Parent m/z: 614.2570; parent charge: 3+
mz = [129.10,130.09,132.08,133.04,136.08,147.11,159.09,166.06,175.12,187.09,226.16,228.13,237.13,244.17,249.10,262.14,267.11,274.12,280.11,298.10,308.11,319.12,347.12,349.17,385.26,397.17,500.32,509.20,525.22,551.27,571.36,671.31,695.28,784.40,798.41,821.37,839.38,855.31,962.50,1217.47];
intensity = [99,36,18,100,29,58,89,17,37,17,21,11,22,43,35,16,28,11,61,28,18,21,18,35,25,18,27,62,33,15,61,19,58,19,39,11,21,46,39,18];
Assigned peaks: y(1)+ = 147.11; y(2)+ = 262.14; y(3)+ = 349.17; y(4)+ = 509.20; y(5)+ = 695.28; y(6)+ = 855.31; y(10)+ = 1217.47; b(2)+ = 228.13; b(4)+ = 525.22; b(8)+ = 839.38; y(1)-H2O+ = 129.10; y(1)-NH3+ = 130.09; b(8)-H2O+ = 821.37; internal C(+57.02)HV = 397.17; imm C(cam) = 133.04; imm W = 159.09
Candidate: VQC(+57.02)HVASGFC(+57.02)WC(+57.02)SDK (confidence 99%)
PTMs: carbamidomethylation on C3, carbamidomethylation on C10 and carbamidomethylation on C12
Chemical formula: C77H113N23O24S3
Precursor error: +0.0 ppm
Backbone bonds with an ion: 10 of 14
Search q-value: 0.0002
Precursor neutral mass: 1839.749 Da
Residues the ladder does not order: V1-Q2, C3-H4, A6-G8

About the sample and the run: The digest was prepared with trypsin. Source instrument: Q Exactive.